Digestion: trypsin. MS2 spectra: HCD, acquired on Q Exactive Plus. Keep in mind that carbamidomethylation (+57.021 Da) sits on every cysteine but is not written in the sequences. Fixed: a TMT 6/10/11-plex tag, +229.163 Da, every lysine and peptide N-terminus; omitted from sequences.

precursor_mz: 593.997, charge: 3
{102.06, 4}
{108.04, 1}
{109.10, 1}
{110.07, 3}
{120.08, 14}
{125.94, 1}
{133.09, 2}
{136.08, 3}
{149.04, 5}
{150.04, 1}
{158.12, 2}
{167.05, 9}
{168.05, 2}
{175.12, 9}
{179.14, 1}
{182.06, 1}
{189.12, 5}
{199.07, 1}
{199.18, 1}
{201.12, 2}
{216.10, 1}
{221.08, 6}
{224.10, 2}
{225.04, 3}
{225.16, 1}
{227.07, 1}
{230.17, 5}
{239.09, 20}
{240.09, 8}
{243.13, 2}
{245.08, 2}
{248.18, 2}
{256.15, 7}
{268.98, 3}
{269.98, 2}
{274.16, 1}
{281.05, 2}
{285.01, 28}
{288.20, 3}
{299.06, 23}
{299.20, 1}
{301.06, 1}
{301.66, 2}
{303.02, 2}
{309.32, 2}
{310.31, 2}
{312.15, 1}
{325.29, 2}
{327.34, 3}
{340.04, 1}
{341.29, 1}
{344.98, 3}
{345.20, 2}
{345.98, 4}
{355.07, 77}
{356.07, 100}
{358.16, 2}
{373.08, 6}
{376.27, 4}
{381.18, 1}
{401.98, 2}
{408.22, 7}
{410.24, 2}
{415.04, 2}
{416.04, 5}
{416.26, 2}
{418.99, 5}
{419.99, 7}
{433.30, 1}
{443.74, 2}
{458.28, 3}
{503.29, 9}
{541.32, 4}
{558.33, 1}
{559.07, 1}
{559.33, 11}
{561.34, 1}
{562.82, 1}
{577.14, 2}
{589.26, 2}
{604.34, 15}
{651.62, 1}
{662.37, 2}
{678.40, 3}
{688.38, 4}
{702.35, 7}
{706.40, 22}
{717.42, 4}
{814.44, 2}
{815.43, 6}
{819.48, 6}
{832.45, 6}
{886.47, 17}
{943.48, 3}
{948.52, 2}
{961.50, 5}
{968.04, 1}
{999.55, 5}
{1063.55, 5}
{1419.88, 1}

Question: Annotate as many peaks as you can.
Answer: y1 (175.12) | y2 (288.20) | y3 (416.26) | y4 (503.29) | y5 (604.34) | y6 (717.42) | y7 (832.45) | y8 (961.50) | b1 (345.20) | b2 (458.28) | b3 (559.33) | b4 (706.40) | b5 (819.48) | b6 (948.52) | b7 (1063.55) | y7-H2O (814.44) | y7-NH3 2+ (408.22) | y8-H2O (943.48) | b3-H2O (541.32) | b4-H2O (688.38) | a4 (678.40) | internal-IED (358.16) | imm(E) (102.06) | imm(F) (120.08) | intact tag (230.17)

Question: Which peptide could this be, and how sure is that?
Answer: DLTFIEDLTSQIR
Probability correct: 99%
Also possible: n/a

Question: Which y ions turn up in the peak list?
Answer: y1, y2, y3, y4, y5, y6, y7 and y8.

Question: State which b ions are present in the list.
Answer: b1, b2, b3, b4, b5, b6 and b7.